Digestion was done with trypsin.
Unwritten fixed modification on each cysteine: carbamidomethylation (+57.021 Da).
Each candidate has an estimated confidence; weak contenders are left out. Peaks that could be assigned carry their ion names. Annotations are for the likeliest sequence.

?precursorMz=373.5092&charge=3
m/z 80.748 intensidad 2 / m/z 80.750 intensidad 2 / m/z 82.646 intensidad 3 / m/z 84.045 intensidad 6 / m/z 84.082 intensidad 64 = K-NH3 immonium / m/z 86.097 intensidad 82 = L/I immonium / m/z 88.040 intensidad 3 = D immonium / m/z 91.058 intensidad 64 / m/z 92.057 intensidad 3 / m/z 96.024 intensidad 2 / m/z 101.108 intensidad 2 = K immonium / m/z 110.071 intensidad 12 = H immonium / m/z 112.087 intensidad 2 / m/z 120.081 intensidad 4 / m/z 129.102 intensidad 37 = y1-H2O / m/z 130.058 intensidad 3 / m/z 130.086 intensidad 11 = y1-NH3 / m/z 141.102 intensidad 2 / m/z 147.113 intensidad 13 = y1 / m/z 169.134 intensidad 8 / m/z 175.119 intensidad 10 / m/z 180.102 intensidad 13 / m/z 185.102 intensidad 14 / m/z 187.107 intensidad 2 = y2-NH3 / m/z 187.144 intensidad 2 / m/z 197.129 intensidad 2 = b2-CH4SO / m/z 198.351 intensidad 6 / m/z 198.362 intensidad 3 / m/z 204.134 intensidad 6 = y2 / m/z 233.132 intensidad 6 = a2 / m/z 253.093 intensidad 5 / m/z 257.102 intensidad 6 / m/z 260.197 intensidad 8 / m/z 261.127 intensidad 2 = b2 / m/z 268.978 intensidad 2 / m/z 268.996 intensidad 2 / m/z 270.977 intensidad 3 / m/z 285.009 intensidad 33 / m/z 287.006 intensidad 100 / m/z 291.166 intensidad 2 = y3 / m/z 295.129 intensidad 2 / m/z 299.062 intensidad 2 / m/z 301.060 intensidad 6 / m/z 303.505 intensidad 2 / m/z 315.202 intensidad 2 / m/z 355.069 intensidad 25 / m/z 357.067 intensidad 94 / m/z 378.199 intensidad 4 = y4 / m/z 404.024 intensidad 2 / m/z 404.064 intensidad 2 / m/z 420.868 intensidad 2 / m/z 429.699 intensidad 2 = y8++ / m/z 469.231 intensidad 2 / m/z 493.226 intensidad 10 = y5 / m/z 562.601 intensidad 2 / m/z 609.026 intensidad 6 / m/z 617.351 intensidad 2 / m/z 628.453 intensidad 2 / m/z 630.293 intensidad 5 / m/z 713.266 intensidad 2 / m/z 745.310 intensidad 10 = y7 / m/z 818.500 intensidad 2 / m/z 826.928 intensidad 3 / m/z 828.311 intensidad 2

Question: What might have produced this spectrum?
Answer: IM[+15.9949]LDHDSSGK
Conf.: confident

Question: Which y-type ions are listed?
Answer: y1, y2, y3, y4, y5, y7 and y8.

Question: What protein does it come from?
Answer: 40S ribosomal protein S3 (C4Q4Q6), residues 190 to 199.

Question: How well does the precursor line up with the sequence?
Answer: Theory gives m/z 373.5097; the error is then -1.4 ppm.